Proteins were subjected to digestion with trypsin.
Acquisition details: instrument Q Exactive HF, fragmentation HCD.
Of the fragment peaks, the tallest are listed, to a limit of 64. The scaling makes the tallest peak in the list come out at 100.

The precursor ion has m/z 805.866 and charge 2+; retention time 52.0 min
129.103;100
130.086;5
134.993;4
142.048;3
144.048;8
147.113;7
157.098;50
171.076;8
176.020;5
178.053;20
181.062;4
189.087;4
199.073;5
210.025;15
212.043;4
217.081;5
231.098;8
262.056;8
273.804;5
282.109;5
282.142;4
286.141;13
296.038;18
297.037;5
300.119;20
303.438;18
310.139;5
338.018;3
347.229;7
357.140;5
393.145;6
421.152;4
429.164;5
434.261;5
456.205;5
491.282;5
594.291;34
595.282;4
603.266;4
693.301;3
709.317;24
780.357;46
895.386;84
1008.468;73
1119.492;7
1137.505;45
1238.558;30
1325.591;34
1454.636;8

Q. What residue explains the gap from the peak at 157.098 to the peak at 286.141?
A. With a residue mass of 129.043, glutamate (E) matches the gap of 129.043.

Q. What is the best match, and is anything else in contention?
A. GVESTELDADCGSSIK 99%

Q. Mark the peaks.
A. 129.10: a2 | 895.39: y9 | 1008.47: y10 | 157.10: b2 | 780.36: y8 | 1137.51: y11 | 1325.59: y13 | 594.29: y6 | 1238.56: y12 | 709.32: y7 | 286.14: b3 | 171.08: internal-ST-18 | 1454.64: y14 | 231.10: internal-TE | 1119.49: y11-18 | 347.23: y3 | 147.11: y1 | 491.28: y5 | 434.26: y4 | 217.08: internal-ES | 130.09: y1-17 | 199.07: internal-ES-18 | 456.21: b5-18 | 189.09: internal-ST | 603.27: b6

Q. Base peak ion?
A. m/z 129.103 corresponds to a2, i.e. the first 2 residues (GV), charge 1+, minus CO.

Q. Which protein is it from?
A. Msl-2, isoform A (Dvir\msl-2, B4LSG7), residues 709 to 724 (shared; other genes: 1).

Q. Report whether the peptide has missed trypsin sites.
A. Count: 0.

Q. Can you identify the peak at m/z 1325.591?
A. The signal at m/z 1325.591 corresponds to y13, namely the last 13 residues (STELDADCGSSIK), charge 1+.